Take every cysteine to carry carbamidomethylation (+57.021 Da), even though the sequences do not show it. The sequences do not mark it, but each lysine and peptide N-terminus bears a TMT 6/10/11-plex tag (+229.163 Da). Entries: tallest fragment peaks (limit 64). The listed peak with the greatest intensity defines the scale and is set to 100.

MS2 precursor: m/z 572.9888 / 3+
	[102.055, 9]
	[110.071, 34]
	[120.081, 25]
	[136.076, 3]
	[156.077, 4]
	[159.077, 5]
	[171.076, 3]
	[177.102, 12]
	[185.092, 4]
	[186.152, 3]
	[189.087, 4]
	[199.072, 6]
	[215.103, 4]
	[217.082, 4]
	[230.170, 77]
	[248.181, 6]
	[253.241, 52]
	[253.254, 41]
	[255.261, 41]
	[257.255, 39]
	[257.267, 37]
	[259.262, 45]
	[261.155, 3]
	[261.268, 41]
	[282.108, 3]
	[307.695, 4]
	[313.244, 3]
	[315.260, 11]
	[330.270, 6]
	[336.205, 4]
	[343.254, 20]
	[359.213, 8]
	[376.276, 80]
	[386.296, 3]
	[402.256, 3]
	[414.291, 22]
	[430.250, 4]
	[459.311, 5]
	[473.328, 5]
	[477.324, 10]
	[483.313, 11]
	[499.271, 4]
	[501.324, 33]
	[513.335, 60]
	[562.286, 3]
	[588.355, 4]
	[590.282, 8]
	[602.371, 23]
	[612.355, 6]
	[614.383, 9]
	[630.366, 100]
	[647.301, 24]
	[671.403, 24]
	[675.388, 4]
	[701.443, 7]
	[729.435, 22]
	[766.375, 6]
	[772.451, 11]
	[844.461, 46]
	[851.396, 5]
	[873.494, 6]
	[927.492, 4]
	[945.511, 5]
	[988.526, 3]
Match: LASEVDTTGTHK
Posterior probability: 0.99
Mods: only the fixed ones
Molecular formula: C68[13C]8H127N17[15N]2O25
Theoretical neutral mass: 1715.9460 Da
Error: -0.8 ppm
Matched intensity: 59%
From protein: Very long-chain fatty acid transport protein (MGAL_10B004776, A0A8B6EA75)
Precursor neutral mass: 1715.945 Da
Residues whose order the peaks leave open: none
Assigned peaks: imm. E 102.055 | imm. H 110.071 | int AS 159.077 | int SE-28 189.087 | int SE-18 199.072 | int VD 215.103 | int SE 217.082 | whole tag 230.170 | y3^2+ 307.695 | a1 315.260 | y4^2+ 336.205 | b1 343.254 | y1 376.276 | a2 386.296 | b2 414.291 | a3 473.328 | b3-18 483.313 | b3 501.324 | y2 513.335 | a4 602.371 | b4-18 612.355 | y3 614.383 | b4 630.366 | y4 671.403 | a5 701.443 | b5 729.435 | y5 772.451 | b6 844.461 | y6 873.494 | b7-18 927.492 | b7 945.511 | y7 988.526

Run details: Organism of origin: Mytilus galloprovincialis. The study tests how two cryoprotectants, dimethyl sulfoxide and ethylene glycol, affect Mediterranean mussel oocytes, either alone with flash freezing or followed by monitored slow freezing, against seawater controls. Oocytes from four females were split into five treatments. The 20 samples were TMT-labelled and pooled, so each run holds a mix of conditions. Experimental condition: material: oocytes; multiplexed conditions: seawater control, DMSO 1.5 M, ethylene glycol 1.5 M, each cryoprotectant with flash freezing or monitored slow freezing; fraction: 3. Protein cleavage by trypsin. Measured on LTQ Orbitrap Elite.